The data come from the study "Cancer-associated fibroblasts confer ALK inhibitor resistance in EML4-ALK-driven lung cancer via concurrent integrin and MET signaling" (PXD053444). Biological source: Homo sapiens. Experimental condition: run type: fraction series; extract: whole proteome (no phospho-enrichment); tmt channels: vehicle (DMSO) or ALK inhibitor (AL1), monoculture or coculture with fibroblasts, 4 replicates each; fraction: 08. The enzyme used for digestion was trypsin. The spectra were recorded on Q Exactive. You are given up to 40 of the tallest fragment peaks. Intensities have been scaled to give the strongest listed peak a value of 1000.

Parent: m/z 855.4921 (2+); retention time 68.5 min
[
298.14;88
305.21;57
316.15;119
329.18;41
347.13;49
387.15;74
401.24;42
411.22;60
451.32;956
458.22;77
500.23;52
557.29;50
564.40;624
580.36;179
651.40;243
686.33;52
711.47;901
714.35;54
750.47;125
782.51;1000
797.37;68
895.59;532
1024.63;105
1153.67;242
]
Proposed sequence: VESLQEEIAFLK[+304.2071]
Assignment confidence: highly likely
Mods: a TMTpro tag on K12 | Precursor error: +7.3 ppm | Explained intensity: 87% | Backbone bonds with an ion: 8 of 11 | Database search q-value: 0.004 | Protein match: Vimentin (VIM, P08670) | Position in protein: 224-235 | Taxon: Homo sapiens | Order not fixed by the main ion series: V1-S3, L4-Q5
Peaks accounted for: 298.14 is b3-H2O | 305.21 is tag ion | 316.15 is b3 | 329.18 is internal-SLQ | 387.15 is internal-QEE | 411.22 is b4-H2O | 451.32 is y1 | 500.23 is internal-LQEE | 557.29 is b5 | 564.40 is y2 | 686.33 is b6 | 711.47 is y3 | 782.51 is y4 | 797.37 is b7-H2O | 895.59 is y5 | 1024.63 is y6 | 1153.67 is y7